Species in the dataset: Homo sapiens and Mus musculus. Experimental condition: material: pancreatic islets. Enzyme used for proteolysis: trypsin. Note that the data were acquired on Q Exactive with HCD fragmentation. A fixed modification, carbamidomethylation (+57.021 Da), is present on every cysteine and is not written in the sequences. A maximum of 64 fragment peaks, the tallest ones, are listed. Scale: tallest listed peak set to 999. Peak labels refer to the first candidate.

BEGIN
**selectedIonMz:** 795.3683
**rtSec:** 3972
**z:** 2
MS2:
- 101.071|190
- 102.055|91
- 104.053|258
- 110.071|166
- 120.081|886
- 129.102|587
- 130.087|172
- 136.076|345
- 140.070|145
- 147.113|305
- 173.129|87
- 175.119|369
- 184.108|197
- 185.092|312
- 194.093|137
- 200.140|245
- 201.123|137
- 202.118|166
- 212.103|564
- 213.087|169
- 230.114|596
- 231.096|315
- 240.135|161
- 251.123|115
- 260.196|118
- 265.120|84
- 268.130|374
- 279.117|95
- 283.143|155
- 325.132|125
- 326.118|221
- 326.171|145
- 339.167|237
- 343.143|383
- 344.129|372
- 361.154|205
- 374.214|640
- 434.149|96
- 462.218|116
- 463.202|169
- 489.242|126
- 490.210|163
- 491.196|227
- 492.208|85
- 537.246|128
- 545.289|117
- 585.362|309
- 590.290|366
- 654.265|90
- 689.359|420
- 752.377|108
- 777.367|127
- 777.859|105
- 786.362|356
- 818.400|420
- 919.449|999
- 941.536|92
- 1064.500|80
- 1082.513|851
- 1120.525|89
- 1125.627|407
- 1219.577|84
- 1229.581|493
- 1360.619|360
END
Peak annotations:
y1 175.119
y3 374.214
y4 489.242
y5 590.290
y6 689.359
y7 818.400
y8 919.449
y9 1082.513
y10 1229.581
y11 1360.619
b2 230.114
b3 361.154
y9-H2O 1064.500
b2-H2O 212.103
b2-NH3 213.087
b3-H2O 343.143
b3-NH3 344.129
b4-H2O 490.210
b4-NH3 491.196
b5-NH3 654.265
a1 101.071
a2 202.118
precursor-H2O^2 786.362
int. VT-CO 173.129
int. VT 201.123
int. TE 231.096
int. MF-CO 251.123
int. YT 265.120
int. MF 279.117
E immonium 102.055
M immonium 104.053
F immonium 120.081
Y immonium 136.076
Possible sequences: {"QTMFYTEVTDAQR": "99%"}
Elemental formula: C68H104N18O24S | Monoisotopic mass: 1588.7192 Da | Error: +1.8 ppm | Cleavages seen: 10 of 12 | Organism: Homo sapiens | Order not fixed by the main ion series: Q1-T2, A11-Q12